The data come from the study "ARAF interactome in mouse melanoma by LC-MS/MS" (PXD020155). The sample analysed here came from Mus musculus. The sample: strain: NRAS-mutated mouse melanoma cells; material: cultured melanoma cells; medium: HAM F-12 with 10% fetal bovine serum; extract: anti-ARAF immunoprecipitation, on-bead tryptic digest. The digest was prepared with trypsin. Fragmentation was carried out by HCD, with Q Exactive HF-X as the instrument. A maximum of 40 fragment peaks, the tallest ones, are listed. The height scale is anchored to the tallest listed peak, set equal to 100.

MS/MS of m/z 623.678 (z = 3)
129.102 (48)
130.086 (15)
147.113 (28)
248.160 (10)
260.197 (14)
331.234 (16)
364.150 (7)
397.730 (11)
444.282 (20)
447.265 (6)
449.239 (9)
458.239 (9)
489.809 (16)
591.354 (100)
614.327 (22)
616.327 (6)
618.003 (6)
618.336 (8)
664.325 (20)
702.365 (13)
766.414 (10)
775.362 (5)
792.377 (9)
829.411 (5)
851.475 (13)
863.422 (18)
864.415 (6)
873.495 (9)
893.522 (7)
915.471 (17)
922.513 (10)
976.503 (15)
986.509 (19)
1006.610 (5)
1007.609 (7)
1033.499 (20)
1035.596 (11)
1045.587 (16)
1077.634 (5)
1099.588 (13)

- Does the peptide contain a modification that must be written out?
  Yes, this peptide carries cyclisation to pyroglutamate on the N-terminus.

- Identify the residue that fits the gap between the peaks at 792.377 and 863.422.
  Gap 71.045: alanine (A), residue mass 71.037.

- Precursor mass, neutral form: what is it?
  Neutral mass: 1868.012 Da; formula: (m/z − 1.00728) × 3.

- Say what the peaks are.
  {"147.113": "y1", "449.239": "y5", "664.325": "y7", "792.377": "y8", "863.422": "y9", "976.503": "y10", "702.365": "y14^2+", "766.414": "y15^2+", "397.730": "b7^2+", "893.522": "b8", "447.265": "b8^2+", "1006.610": "b9", "1077.634": "b10", "129.102": "y1-H2O", "130.086": "y1-NH3", "775.362": "y8-NH3", "618.003": "parent-NH3^3+", "618.336": "parent-NH3^3+ isotope"}

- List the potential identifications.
  (pyro)-QIIKGRDVIAQSQSGTGK
Conf.: almost certain
Probably co-isolated: VRM(ox)NVLADALK [z=2] - y2 260.197, y3 331.234, b5 616.327, b8 915.471, b9 986.509, b10 1099.588